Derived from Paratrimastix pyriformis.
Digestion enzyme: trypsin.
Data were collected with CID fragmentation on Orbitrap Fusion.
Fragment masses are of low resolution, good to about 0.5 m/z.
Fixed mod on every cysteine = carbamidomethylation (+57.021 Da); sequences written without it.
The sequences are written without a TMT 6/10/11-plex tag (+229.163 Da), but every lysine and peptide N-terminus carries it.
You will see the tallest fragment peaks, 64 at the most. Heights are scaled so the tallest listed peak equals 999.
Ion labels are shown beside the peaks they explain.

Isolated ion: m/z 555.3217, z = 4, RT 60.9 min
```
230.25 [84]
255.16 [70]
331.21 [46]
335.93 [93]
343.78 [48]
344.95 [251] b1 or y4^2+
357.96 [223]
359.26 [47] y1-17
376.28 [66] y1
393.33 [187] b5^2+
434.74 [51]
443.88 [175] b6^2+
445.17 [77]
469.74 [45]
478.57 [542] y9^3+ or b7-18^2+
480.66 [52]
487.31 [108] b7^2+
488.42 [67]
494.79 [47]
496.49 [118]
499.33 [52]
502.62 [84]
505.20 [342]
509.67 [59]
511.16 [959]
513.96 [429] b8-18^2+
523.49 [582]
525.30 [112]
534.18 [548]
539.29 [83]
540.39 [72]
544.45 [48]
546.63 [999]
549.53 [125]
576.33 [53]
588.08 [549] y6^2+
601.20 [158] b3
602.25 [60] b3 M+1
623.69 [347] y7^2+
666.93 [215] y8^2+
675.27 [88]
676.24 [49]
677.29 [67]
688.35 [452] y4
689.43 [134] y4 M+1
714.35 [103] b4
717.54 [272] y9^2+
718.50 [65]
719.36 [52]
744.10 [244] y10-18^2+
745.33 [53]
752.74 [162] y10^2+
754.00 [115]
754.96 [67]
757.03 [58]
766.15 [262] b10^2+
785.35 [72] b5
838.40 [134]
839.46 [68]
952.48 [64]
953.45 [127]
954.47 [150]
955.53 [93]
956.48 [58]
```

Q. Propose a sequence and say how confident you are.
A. DQQIATSAEKPNTK (confidence 99%)

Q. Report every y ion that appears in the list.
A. y1, y4, y6, y7, y8, y9 and y10.

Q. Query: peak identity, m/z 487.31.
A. Peak m/z 487.31 -> b7^2+: the first 7 residues (DQQIATS), charge 2+.